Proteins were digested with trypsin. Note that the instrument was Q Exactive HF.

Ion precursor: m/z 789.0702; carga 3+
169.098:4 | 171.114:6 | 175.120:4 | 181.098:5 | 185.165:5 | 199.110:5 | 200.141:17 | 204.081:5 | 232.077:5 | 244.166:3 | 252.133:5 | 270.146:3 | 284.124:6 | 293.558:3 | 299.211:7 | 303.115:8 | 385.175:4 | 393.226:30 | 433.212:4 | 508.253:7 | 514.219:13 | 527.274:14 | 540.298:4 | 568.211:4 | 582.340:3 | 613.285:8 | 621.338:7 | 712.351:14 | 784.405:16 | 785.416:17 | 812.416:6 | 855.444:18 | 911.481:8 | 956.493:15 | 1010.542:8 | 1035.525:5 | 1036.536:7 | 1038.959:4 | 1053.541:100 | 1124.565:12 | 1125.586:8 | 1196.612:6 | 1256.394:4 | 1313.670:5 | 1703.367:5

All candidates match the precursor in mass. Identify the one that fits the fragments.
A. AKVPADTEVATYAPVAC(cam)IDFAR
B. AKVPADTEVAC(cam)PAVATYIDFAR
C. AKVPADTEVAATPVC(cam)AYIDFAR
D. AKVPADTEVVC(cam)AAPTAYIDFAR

Result: D, AKVPADTEVVC(cam)AAPTAYIDFAR. The counts of b and y ions that match are 8 for A, 10 for B, 12 for C and 15 for D.

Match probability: 0.99
Ions assigned: int. PA 169.098, int. PT-CO 171.114, y1 175.120, int. PT-H2O 181.098, int. PT 199.110, b2 200.141, int. C(cam)A-CO 204.081, int. C(cam)A 232.077, int. APT-H2O 252.133, int. APT 270.146, int. PAD 284.124, b3 299.211, int. C(cam)AA 303.115, int. PADT 385.175, y3 393.226, int. PTAY 433.212, y4 508.253, int. PADTE 514.219, y9++ 527.274, int. PADTEV 613.285, y5 621.338, y6 784.405, b8 812.416, y7 855.444, b9 911.481, y8 956.493, b10 1010.542, y9-H2O 1035.525, y9-H2O isotope 1036.536, y9 1053.541, y10 1124.565